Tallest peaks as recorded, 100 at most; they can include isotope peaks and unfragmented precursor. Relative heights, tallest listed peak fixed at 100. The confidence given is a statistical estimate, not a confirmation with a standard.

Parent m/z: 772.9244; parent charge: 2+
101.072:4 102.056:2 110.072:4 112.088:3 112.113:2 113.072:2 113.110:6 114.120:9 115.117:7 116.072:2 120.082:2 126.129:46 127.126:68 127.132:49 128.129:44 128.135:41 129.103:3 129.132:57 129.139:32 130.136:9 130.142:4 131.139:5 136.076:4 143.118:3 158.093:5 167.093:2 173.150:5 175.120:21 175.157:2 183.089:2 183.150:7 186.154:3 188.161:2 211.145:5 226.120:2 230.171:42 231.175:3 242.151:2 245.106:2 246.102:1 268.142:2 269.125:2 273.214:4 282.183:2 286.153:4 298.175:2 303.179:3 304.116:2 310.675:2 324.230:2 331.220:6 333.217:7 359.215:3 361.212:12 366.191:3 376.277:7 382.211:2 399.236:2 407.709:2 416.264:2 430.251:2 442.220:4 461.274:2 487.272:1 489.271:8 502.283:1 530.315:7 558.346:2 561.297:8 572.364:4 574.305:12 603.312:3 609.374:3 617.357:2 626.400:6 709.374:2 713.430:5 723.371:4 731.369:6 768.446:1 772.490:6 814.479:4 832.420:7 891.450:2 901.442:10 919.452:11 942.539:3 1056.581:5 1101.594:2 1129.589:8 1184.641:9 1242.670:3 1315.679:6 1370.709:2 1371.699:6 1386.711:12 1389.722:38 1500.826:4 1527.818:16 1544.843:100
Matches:
1. [TMT6plex]-MQNQTSPLLQR - 99%
Modifications: a TMT 6/10/11-plex tag on the N-terminus
Formula: C62[13C]4H114N19[15N]O20S
Theoretical neutral mass: 1543.8344 Da
Explained intensity: 72%
Bonds covered: 9 of 10
Protein match: 2-dehydro-3-deoxy-phosphogluconate aldolase (eda, Q0K1X1)
Location: 1-11
Neutral mass: 1543.834 Da
Annotation: 175.120 y1, 303.179 y2, 416.264 y3, 626.400 y5, 713.430 y6, 814.479 y7, 942.539 y8, 1056.581 y9, 1184.641 y10, 361.212 b1, 489.271 b2, 603.312 b3, 731.369 b4, 832.420 b5, 919.452 b6, 1129.589 b8, 1242.670 b9, 158.093 y1-NH3, 286.153 y2-NH3, 399.236 y3-NH3, 609.374 y5-NH3, 901.442 b6-H2O, 333.217 a1, 461.274 a2, 1101.594 a8, 1544.843 precursor, 298.175 internal-SPL, 324.230 internal-PLL, 101.072 immonium Q, 112.088 immonium R-NH3, 230.171 intact tag, 126.129 tag reporter, 127.126 tag reporter, 127.132 tag reporter, 128.129 tag reporter, 128.135 tag reporter, 129.132 tag reporter, 129.139 tag reporter, 130.136 tag reporter, 130.142 tag reporter, 131.139 tag reporter, 231.175 intact tag M+1

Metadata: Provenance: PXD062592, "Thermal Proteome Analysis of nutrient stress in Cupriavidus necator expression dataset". Sample organism: Cupriavidus necator H16. Experimental condition: strain: H16; material: cells. Proteins were cut into peptides with trypsin. Acquired on Q Exactive. Peaks come from MaxQuant's processed lists, in which most multiply charged fragments are given as 1+.